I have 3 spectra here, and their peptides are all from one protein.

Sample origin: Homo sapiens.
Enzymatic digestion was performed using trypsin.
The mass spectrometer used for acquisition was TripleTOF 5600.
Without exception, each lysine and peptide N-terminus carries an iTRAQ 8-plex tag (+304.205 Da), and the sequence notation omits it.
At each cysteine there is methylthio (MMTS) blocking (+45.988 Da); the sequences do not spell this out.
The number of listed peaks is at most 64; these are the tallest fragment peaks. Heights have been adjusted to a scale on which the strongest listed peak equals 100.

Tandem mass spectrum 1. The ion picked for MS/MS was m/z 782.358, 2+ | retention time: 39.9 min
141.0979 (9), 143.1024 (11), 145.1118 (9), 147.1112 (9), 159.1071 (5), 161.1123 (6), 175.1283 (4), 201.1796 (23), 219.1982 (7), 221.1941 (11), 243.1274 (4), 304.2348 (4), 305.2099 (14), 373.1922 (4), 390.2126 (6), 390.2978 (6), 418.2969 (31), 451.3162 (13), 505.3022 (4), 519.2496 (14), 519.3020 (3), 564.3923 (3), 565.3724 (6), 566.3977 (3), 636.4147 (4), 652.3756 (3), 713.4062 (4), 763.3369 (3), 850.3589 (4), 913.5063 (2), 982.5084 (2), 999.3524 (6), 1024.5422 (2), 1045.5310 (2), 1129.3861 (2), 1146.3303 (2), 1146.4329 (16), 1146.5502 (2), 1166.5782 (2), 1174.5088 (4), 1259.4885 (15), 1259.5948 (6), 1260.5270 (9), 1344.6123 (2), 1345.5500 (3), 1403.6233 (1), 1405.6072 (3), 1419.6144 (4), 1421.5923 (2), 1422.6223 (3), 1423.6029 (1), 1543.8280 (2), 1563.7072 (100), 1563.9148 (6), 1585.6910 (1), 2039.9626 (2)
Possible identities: {"IFCSEDEQSR": "99%"}
Assigned peaks: 373.1922 y3-NH3+, 390.2126 y3+, 390.2978 a1+, 418.2969 b1+, 519.2496 y4+, 565.3724 b2+, 763.3369 y6+, 850.3589 y7+, 999.3524 y8+, 1129.3861 y9-NH3+, 1146.4329 y9+, 1174.5088 b7+

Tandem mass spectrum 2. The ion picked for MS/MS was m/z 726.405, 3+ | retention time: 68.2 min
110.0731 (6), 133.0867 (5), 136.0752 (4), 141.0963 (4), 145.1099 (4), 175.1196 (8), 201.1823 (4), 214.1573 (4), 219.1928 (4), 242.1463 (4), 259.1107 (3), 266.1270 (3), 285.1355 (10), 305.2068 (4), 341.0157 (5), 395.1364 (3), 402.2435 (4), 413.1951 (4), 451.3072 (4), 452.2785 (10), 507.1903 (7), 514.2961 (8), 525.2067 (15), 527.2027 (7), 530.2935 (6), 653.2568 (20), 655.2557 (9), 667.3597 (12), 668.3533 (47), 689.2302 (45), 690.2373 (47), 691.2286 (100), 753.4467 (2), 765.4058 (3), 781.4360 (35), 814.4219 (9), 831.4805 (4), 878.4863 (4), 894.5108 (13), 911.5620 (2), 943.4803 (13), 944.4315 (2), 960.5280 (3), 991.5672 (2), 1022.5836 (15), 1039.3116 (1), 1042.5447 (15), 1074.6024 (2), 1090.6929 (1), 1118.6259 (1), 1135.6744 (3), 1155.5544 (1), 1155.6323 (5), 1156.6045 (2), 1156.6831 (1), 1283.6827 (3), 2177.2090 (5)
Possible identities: {"FTDLLQLVEFHQLNR": "99%"}
Assigned peaks: 110.0731 imm H, 175.1196 y1+, 402.2435 y3+, 413.1951 int(FHQ), 452.2785 b1+, 667.3597 y5+, 668.3533 b3+, 753.4467 a4+, 781.4360 b4+, 814.4219 y6+, 894.5108 b5+, 943.4803 y7+, 1022.5836 b6+, 1042.5447 y8+, 1118.6259 b7-NH3+, 1135.6744 b7+, 1155.6323 y9+, 1283.6827 y10+, 2177.2090 p+

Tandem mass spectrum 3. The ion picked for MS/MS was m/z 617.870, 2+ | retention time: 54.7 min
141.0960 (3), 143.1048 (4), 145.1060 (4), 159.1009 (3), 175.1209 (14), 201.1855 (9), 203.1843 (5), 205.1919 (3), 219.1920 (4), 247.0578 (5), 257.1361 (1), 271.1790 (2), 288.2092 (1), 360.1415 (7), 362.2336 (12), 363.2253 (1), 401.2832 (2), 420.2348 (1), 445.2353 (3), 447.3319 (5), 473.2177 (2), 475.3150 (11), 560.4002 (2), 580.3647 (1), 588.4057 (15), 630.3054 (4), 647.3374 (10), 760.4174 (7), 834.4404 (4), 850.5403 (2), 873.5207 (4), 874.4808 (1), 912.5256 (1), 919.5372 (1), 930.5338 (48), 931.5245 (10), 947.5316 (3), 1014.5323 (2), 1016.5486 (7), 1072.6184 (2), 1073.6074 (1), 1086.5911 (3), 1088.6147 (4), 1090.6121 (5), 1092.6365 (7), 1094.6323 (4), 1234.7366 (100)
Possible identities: {"GILPCLLR": "99%"}
Assigned peaks: 175.1209 y1+, 271.1790 y2-NH3+, 360.1415 int(LPC), 362.2336 b1+, 401.2832 y3+, 447.3319 a2+, 475.3150 b2+, 560.4002 a3+, 588.4057 b3+, 630.3054 y5-NH3+, 647.3374 y5+, 760.4174 y6+, 834.4404 b5+, 873.5207 y7+, 919.5372 a6+, 947.5316 b6+

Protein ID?
Growth factor receptor-bound protein 7 (GRB7, Q14451).

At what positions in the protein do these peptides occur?
IFCSEDEQSR (317-326), FTDLLQLVEFHQLNR (502-516), GILPCLLR (517-524).

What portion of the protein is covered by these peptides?
In residues: 33 of 532, or 6%.